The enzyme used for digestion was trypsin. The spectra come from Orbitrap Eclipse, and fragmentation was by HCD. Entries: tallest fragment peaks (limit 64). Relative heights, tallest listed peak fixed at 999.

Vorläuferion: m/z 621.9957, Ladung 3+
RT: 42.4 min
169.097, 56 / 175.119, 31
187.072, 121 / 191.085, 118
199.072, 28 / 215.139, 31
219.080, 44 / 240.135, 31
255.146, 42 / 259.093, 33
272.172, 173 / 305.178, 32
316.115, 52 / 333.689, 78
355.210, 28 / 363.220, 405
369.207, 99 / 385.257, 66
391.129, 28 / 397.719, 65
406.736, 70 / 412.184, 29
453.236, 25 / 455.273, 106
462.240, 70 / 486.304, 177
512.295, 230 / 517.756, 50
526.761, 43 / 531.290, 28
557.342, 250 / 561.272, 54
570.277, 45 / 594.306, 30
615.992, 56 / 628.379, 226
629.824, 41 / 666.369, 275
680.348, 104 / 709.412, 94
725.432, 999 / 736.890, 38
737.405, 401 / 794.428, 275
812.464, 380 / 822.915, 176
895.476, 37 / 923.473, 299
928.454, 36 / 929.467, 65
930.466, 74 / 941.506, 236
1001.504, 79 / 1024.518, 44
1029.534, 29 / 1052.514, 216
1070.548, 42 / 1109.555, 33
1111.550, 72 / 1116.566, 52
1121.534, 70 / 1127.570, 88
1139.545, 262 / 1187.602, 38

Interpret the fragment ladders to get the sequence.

With a charge of 3+, the precursor at m/z 621.9957 amounts to 1862.965 Da as a neutral molecule.

We read the y series from the C-terminus, starting from water plus a proton (19.018):
y1 175.119: +156.101 = R
y2 272.172: +97.053 = P
y3 385.257: +113.085 = L/I
y4 486.304: +101.047 = T
y5 557.342: +71.038 = A
y6 628.379: +71.037 = A
y7 725.432: +97.053 = P
y8 812.464: +87.032 = S
y9 941.506: +129.042 = E
y10 1070.548: +129.042 = E
y11 1127.570: +57.022 = G
Step from the final y ion to the whole peptide (MH+): 736.40 = unidentified residues

The b ladder begins at 1.007 (a proton) and is read from the N-terminus:
b ion 455.273: +454.266 = unidentified residues
b ion 512.295: +57.022 = G
b ion 666.369: +154.074 = a gap consistent with G + P
b ion 737.405: +71.036 = A
b ion 794.428: +57.023 = G
b ion 923.473: +129.045 = E
b ion 1052.514: +129.041 = E
b ion 1139.545: +87.031 = S

Partial sequence: <gap 454.266>G<gap 154.074>AGEESPAATLPR. Read L as L or I.

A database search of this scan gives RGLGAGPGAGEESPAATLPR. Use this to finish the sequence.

- RGLGA: calculated 454.265, observed 454.266
- PG: calculated 154.074, observed 154.074
Peptide mass: 1862.960 Da (calculated).

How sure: 99%
Fragment matches:
* 175.119 = y1
* 272.172 = y2
* 385.257 = y3
* 486.304 = y4
* 557.342 = y5
* 628.379 = y6
* 725.432 = y7
* 363.220 = y7++
* 812.464 = y8
* 406.736 = y8++
* 941.506 = y9
* 1070.548 = y10
* 1127.570 = y11
* 455.273 = b5
* 512.295 = b6
* 305.178 = b7++
* 666.369 = b8
* 333.689 = b8++
* 737.405 = b9
* 369.207 = b9++
* 794.428 = b10
* 397.719 = b10++
* 923.473 = b11
* 462.240 = b11++
* 1052.514 = b12
* 526.761 = b12++
* 1139.545 = b13
* 570.277 = b13++
* 255.146 = y2-NH3
* 1109.555 = y11-H2O
* 453.236 = b11-H2O++
* 517.756 = b12-H2O++
* 1121.534 = b13-H2O
* 561.272 = b13-H2O++
* 709.412 = a9
* 895.476 = a11
* 1024.518 = a12
* 1111.550 = a13
* 615.992 = prec-H2O+++
* 169.097 = internal-PA
* 187.072 = internal-GE
* 215.139 = internal-TL
* 240.135 = internal-PAA
* 259.093 = internal-EE
* 316.115 = internal-GEE
* 412.184 = internal-PGAGE
Further peaks fit a co-eluting peptide: SMGDITAASVSEANKEPR/3 at m/z 621.64, with b2 219.080, b4 391.129, y8 930.466, y9 1029.534, y10 1116.566, y11 1187.602